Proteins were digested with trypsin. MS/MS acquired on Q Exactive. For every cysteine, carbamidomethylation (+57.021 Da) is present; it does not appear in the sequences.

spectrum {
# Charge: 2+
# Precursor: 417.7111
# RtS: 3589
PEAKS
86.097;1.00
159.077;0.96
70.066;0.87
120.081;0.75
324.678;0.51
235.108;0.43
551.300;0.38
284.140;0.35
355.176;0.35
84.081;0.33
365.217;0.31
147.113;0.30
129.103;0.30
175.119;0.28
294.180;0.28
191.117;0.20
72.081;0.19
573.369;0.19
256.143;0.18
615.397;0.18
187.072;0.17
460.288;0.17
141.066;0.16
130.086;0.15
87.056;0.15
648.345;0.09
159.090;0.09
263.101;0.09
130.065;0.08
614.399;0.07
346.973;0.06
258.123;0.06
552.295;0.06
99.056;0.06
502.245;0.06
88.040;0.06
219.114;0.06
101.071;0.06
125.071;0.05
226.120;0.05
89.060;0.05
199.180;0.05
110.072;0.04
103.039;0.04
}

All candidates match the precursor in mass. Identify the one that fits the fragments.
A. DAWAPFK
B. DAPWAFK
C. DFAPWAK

Answer: B, DAPWAFK. Tally of matched b and y ions: 5 for A, 7 for B and 2 for C.

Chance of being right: 0.99
Ion assignments: 70.066 immonium P, 84.081 immonium K-NH3, 88.040 a1, 120.081 immonium F, 129.103 y1-H2O, 130.086 y1-NH3, 147.113 y1, 159.077 a2, 159.090 immonium W, 187.072 b2, 191.117 internal-AF-CO, 219.114 internal-AF, 256.143 internal-PW-CO, 258.123 internal-WA, 284.140 internal-PW, 294.180 y2, 324.678 y5++, 355.176 internal-APW, 365.217 y3, 502.245 internal-PWAF, 551.300 y4, 648.345 y5